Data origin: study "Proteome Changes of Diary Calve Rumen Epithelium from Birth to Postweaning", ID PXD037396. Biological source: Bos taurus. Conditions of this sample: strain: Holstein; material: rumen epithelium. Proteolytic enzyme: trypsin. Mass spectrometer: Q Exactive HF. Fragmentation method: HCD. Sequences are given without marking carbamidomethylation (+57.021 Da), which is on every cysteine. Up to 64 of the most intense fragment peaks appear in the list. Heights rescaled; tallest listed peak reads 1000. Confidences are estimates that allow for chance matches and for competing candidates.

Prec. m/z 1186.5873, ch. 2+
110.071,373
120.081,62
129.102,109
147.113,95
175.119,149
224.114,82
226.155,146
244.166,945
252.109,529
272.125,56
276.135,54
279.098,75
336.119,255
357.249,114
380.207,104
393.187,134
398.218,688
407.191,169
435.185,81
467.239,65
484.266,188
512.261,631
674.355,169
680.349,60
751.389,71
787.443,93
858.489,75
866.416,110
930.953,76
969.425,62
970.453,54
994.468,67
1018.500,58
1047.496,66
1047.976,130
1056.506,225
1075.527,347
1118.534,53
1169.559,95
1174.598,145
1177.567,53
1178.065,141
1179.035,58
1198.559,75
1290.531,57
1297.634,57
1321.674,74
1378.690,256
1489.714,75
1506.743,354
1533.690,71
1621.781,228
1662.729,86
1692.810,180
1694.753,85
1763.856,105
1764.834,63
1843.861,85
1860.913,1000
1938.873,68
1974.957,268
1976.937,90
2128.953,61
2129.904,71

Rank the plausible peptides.
1. FLHNPAADQGFVGCALGSNIQR [99%]

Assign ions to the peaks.
110.071 (immonium H) | 120.081 (immonium F) | 175.119 (y1) | 224.114 (int(HN-CO)) | 252.109 (int(HN)) | 380.207 (b3-H2O) | 398.218 (b3) | 484.266 (a4) | 512.261 (b4) | 674.355 (y6) | 680.349 (b6) | 751.389 (b7) | 787.443 (y7) | 858.489 (y8) | 866.416 (b8) | 930.953 (y18^2) | 970.453 (b19-NH3^2) | 994.468 (b9) | 1018.500 (y9) | 1047.496 (y20-H2O^2) | 1047.976 (y20-NH3^2) | 1056.506 (y20^2) | 1075.527 (y10) | 1174.598 (y11) | 1177.567 (precursor-H2O^2) | 1178.065 (precursor-NH3^2) | 1198.559 (b11) | 1297.634 (b12) | 1321.674 (y12) | 1378.690 (y13) | 1489.714 (y14-NH3) | 1506.743 (y14) | 1621.781 (y15) | 1692.810 (y16) | 1763.856 (y17) | 1843.861 (y18-NH3) | 1860.913 (y18) | 1938.873 (b19-H2O) | 1974.957 (y19)